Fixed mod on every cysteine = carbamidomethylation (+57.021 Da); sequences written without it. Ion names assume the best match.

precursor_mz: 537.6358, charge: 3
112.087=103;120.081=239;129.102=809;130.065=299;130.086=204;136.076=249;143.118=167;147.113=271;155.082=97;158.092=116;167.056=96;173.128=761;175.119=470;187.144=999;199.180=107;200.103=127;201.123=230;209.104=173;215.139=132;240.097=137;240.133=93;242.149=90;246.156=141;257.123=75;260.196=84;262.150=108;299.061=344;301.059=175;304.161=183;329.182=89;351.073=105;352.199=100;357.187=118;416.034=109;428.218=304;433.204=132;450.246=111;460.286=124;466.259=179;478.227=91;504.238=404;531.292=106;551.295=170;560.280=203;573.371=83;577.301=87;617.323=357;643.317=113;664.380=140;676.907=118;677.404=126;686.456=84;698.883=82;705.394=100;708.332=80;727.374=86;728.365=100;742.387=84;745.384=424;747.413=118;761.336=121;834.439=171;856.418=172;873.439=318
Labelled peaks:
- a2, 187.144
- y1-H2O, 129.102
- y1, 147.113
- y1-NH3, 130.086
- y5-NH3, 560.280
- y12+++, 466.259
- y7, 834.439
- b5, 551.295
- b6, 664.380
- b2, 215.139
- internal LHAQ, 450.246
- b3, 352.199
- y6, 705.394
- y5, 577.301
- y2, 260.196
- y12++, 698.883
Suggested sequence: TLHAQIIEKDAMIK
Confidence in the match: 0.99
PTMs: none; Calculated monoisotopic mass: 1609.8862 Da; Precursor error: -0.4 ppm; Cleavages seen: 9 of 13; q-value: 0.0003; Source protein: Angiomotin (AMOT, Q4VCS5); Protein positions: 750-763; Taxon: Homo sapiens; Measured neutral mass: 1609.886 Da; Order taken from the database: T1-L2, A4-Q5, D10-M12

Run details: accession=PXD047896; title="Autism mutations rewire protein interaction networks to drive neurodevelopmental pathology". The sample was taken from Homo sapiens. Sample conditions: method: Orbitrap Fusion Lumos, label-free. Protease for the digest: trypsin. Note that fragmentation was by HCD.